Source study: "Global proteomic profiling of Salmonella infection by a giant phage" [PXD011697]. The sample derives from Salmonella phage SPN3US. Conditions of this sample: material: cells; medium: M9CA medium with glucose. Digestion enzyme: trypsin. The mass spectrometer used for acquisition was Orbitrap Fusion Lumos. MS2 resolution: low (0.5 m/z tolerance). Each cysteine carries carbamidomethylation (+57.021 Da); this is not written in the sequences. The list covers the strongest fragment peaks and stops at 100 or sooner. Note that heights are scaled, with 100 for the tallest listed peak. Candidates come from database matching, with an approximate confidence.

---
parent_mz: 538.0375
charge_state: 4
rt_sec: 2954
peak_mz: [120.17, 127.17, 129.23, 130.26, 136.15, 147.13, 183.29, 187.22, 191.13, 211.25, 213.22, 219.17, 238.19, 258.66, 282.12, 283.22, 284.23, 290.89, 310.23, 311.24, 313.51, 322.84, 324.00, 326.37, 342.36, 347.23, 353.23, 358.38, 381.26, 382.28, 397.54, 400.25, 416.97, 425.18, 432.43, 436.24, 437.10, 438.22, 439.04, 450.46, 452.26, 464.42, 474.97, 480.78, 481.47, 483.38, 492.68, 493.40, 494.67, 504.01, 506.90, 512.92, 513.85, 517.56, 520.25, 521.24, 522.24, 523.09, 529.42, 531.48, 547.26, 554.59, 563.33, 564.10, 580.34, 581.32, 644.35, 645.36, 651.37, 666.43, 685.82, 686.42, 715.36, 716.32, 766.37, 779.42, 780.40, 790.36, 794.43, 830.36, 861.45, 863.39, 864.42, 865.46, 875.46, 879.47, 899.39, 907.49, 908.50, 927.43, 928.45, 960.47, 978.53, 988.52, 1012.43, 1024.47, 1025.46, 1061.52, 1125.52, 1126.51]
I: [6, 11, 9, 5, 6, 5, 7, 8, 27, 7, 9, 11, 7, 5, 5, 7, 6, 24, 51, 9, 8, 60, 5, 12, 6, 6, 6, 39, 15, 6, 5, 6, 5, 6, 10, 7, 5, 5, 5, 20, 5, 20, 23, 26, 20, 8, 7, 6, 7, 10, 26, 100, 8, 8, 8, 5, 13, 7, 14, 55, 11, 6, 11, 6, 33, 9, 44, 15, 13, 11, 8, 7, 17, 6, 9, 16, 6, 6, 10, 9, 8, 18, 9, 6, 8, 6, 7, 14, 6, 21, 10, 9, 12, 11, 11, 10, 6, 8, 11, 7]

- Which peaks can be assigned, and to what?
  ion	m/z
y1	147.13
a2	191.13
b2	219.17
y5^2	322.84
b3	347.23
y6^2	358.38
y3	400.25
b8^2	450.46
y8^2	464.42
b9^2	506.90
y9^2	512.92
y4	547.26
b10^2	563.33
y5	644.35
y5+i	645.36
b12-18^2	651.37
y6	715.36
y6+i	716.32
y7	830.36
b16^2	875.46
b8	899.39
y8	927.43
y8+i	928.45
b9	1012.43
y9	1024.47
y9+i	1025.46
b10	1125.52
b10+i	1126.51

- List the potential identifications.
  M[Oxidation]AQGERPLILPPDAPM[Oxidation]RPK (99%)

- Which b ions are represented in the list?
  b2, b3, b8, b9, b10 and b16.

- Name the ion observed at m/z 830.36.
  Assignment for m/z 830.36: y7, i.e. the last 7 residues (DAPMRPK), charge 1+.

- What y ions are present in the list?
  y1, y3, y4, y5, y6, y7, y8 and y9.

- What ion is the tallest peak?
  m/z 512.92 is assigned as y9^2, that is, the last 9 residues (PPDAPMRPK), charge 2+.